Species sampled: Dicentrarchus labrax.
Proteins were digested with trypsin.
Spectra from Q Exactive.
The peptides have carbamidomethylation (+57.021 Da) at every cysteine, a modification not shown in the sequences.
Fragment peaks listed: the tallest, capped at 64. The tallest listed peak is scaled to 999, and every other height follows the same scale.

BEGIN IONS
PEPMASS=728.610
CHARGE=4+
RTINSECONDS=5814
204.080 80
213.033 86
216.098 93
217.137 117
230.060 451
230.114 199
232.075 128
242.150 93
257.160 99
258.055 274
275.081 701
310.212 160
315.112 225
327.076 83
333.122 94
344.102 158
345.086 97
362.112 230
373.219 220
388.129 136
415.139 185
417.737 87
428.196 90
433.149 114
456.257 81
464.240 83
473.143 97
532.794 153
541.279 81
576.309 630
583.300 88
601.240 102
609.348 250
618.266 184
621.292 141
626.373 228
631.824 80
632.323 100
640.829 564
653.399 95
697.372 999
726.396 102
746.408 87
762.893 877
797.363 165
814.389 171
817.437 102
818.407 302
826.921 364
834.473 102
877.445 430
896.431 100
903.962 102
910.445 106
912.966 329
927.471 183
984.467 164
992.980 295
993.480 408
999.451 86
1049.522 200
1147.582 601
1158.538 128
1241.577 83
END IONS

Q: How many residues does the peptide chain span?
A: Length: 26 residues.

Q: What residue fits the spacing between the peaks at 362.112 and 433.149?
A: The gap equals 71.037 and corresponds to alanine (A), which has a residue mass of 71.037.

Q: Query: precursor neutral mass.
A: 2910.411 Da, which is the difference m/z − 1.00728 multiplied by 4.

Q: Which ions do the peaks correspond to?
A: internal CA-CO = 204.080; internal SAG = 216.098; internal TQ = 230.114; internal CA = 232.075; internal AGK = 257.160; b2-NH3 = 258.055; b2 = 275.081; internal PVI = 310.212; internal CAT-H2O = 315.112; internal CAT = 333.122; b3-H2O = 344.102; b3-NH3 = 345.086; b3 = 362.112; y3 = 373.219; b4-H2O = 415.139; y7 2+ = 417.737; b4 = 433.149; b9 2+ = 464.240; b5-NH3 = 473.143; y9 2+ = 532.794; internal PVICA = 541.279; y10 2+ = 576.309; b6-NH3 = 601.240; y5-NH3 = 609.348; b6 = 618.266; b12-H2O 2+ = 621.292; y5 = 626.373; y11-H2O 2+ = 631.824; y11-NH3 2+ = 632.323; y11 2+ = 640.829; y12 2+ = 697.372; y6-NH3 = 746.408; y13 2+ = 762.893; b8-NH3 = 797.363; b8 = 814.389; y7-NH3 = 817.437; y14-NH3 2+ = 818.407; y14 2+ = 826.921; y7 = 834.473; y15 2+ = 877.445; y16-H2O 2+ = 903.962; b9-NH3 = 910.445; y16 2+ = 912.966; b9 = 927.471; y17-NH3 2+ = 984.467; y17 2+ = 992.980; y17 2+ iso1 = 993.480; y18 2+ = 1049.522; y20 2+ = 1147.582; b11 = 1158.538; b12-H2O = 1241.577

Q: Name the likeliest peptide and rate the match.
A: CNSAGKPVICATQMLESMVAHPRPTR, firm, 99%

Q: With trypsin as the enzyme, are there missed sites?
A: Count: 0.

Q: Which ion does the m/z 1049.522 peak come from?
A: m/z 1049.522 = y18 2+; the last 18 residues (ICATQMLESMVAHPRPTR), charge 2+.

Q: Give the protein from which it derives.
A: Pyruvate kinase (pklr, A0A8C4E580), residues 432 to 457; the same sequence is also encoded elsewhere (other genes: 1).

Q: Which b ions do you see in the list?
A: b2, b3, b4, b6, b8, b9 and b11.